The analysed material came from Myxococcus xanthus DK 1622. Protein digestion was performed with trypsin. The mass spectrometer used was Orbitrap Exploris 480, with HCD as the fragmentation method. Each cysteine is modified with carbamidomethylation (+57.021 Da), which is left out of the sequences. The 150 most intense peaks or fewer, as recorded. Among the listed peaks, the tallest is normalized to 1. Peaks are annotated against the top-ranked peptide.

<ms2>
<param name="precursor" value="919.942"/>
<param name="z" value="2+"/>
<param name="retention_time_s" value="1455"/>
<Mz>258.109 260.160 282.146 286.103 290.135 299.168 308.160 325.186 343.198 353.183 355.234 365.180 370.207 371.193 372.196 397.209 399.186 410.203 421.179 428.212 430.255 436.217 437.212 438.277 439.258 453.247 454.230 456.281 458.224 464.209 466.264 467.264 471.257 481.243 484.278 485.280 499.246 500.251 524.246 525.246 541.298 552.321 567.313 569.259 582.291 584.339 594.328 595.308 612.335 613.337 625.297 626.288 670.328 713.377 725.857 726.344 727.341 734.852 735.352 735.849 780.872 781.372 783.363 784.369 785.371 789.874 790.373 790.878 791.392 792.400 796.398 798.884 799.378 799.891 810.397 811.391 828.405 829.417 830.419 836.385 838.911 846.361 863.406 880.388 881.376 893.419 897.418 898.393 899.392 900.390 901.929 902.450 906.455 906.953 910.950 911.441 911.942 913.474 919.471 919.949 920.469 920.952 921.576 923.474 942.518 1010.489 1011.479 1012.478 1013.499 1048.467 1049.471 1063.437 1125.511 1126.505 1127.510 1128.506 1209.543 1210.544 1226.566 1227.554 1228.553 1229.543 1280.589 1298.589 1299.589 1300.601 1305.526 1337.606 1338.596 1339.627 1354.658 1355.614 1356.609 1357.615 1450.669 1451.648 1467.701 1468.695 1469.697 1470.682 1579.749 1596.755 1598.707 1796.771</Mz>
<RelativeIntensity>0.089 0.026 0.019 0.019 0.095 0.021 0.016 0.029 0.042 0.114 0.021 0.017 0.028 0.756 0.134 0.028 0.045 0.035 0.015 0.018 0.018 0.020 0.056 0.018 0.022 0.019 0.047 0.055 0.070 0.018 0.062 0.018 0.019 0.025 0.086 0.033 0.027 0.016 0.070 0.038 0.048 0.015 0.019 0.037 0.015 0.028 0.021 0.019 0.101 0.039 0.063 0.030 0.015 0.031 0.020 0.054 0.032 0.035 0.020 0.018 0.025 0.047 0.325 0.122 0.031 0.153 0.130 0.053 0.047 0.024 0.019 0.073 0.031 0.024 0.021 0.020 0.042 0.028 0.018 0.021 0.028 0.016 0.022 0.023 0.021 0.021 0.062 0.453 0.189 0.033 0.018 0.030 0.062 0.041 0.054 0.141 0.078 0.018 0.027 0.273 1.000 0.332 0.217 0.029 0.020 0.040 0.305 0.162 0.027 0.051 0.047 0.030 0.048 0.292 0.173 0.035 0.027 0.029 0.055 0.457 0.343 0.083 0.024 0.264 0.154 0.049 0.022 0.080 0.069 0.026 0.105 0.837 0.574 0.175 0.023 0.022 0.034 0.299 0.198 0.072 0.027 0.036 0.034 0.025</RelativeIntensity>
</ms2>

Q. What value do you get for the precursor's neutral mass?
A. From (m/z − 1.00728) × 2 we get 1837.869 Da.

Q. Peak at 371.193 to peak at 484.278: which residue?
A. The residue matching the gap of 113.085 is leucine or isoleucine (L/I), residue mass 113.084.

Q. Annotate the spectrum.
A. int EQ 258.11; int TTS 290.14; a3 343.20; b3-H2O 353.18; int QLGA 370.21; b3 371.19; b3 M+1 372.20; int EQLG 428.21; y3 437.21; a4 456.28; b4-H2O 466.26; b4-H2O M+1 467.26; b4 484.28; b4 M+1 485.28; y4 524.25; y4 M+1 525.25; b5 541.30; a6 584.34; b6-H2O 594.33; b6-NH3 595.31; b6 612.34; b6 M+1 613.34; y5 625.30; b7 713.38; y14-H2O^2 725.86; y6 726.34; y6 M+1 727.34; y14^2 734.85; y14^2 M+1 735.35; y14^2 M+2 735.85; y7 783.36; y7 M+1 784.37; y7 M+2 785.37; y15-H2O^2 789.87; y15-H2O^2 M+1 790.37; y15-H2O^2 M+2 790.88; y15^2 798.88; b8-H2O 810.40; b8 828.41; y16^2 863.41; y8-H2O 880.39; y8-NH3 881.38; y8 898.39; y8 M+1 899.39; y8 M+2 900.39; precursor-H2O^2 910.95; precursor-NH3^2 911.44; precursor-NH3^2 M+1 911.94; precursor^2 919.95; b9-H2O 923.47; y9 1011.48; y9 M+1 1012.48; y10 1126.51; y10 M+1 1127.51; y10 M+2 1128.51; y11-H2O 1209.54; y11-H2O M+1 1210.54; y11 1227.55; y11 M+1 1228.55; y12-H2O 1280.59; y12 1298.59; y12 M+1 1299.59; y12 M+2 1300.60; y13-H2O 1337.61; y13 1355.61; y13 M+1 1356.61; y13 M+2 1357.62; y14-H2O 1450.67; y14-NH3 1451.65; y14 1468.70; y14 M+1 1469.70; y15-NH3 1579.75; y15 1596.76

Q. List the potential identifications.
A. LEQLGATDLN(+0.98)GTTSFDR
Match confidence: 99%
Other possibilities: nothing close

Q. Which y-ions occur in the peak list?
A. y3, y4, y5, y6, y7, y8, y9, y10, y11, y12, y13, y14, y15 and y16.

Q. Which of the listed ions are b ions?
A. b3, b4, b5, b6, b7 and b8.

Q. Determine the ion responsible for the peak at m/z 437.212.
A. m/z 437.212 = y3; the last 3 residues (FDR), charge 1+.